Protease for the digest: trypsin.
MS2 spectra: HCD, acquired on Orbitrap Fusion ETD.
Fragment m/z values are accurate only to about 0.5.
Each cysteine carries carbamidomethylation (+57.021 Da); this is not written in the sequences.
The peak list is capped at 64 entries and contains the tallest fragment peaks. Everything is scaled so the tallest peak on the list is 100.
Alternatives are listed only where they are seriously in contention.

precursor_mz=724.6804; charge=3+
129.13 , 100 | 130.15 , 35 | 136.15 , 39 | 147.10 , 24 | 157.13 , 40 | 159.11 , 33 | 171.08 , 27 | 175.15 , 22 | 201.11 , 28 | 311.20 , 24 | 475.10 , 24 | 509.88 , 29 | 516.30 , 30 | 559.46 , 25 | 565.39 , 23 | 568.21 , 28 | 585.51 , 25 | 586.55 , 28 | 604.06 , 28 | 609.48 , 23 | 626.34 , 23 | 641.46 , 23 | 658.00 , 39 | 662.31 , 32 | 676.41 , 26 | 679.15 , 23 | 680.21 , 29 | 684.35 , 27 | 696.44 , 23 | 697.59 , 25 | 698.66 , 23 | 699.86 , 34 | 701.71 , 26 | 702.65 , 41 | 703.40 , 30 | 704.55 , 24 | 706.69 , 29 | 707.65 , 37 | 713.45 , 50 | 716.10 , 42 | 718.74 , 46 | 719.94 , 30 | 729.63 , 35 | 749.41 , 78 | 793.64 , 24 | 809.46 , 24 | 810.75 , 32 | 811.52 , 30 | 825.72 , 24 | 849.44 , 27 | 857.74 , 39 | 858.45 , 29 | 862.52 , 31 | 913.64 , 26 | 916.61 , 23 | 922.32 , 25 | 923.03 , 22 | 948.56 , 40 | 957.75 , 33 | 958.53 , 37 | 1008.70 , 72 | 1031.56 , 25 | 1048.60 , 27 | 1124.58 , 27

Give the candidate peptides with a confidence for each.
(+43.01)-ITAEEAISHEWISGNAASDK
Reliability: 85%

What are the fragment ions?
147.10: y_1 +K
175.15: y_3^2 +SD
662.31: y_7
749.41: y_8 +S
862.52: y_9 +I
1048.60: y_10 +W
658.00: y_12^2 +HE
701.71: y_13^2 +S
793.64: y_15^2 +AI
857.74: y_16^2 +E
922.32: y_17^2 +E
957.75: y_18^2 +A
1008.70: y_19^2 +T
157.13: b_1 +(+43.01)-I
858.45: b_8
1124.58: b_10 +HE
913.64: y_17-H2O^2
311.20: b_3-H2O
703.40: b_12-H2O^2
129.13: a_1 or y_1-H2O
718.74: prec-H2O^3
159.11: Imm-W